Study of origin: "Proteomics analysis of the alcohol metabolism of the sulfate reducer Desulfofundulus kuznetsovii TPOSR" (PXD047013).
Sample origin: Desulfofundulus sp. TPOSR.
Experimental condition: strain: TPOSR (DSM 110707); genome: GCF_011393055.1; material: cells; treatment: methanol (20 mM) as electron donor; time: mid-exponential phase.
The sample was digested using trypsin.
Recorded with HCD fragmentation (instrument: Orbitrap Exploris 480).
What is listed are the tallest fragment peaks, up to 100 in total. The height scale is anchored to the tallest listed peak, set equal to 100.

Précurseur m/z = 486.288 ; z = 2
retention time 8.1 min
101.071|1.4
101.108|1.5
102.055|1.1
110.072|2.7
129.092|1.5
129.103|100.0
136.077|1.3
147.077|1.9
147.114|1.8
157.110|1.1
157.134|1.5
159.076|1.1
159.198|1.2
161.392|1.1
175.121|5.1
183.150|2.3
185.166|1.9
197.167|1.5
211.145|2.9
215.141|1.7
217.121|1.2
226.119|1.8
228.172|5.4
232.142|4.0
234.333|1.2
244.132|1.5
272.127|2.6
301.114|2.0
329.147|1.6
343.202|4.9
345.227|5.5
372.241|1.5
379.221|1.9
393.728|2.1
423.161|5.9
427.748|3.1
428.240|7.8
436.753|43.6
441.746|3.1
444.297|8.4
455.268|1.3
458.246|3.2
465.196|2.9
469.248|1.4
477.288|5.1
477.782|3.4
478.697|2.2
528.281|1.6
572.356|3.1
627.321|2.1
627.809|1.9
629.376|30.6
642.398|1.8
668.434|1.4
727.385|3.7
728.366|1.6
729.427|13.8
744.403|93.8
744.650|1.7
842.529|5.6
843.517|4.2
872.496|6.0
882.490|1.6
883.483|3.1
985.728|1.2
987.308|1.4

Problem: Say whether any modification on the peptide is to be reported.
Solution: No, none to report.

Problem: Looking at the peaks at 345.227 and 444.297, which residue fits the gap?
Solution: gap=99.070; residue=valine (V); residue mass=99.068

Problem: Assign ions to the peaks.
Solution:
  101.071 imm Q
  101.108 imm K
  157.110 y1-H2O
  175.121 y1
  211.145 b2-NH3
  228.172 b2
  232.142 y2
  244.132 KD internal
  301.114 DGQ internal
  343.202 b3
  345.227 y3
  427.748 y8-H2O++
  428.240 y8-NH3++
  436.753 y8++
  444.297 y4
  477.288 parent-H2O++
  477.782 parent-NH3++
  528.281 b5
  572.356 y5
  629.376 y6
  727.385 y7-NH3
  744.403 y7
  872.496 y8

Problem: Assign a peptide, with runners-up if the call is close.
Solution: VKDGQVIGR [secure]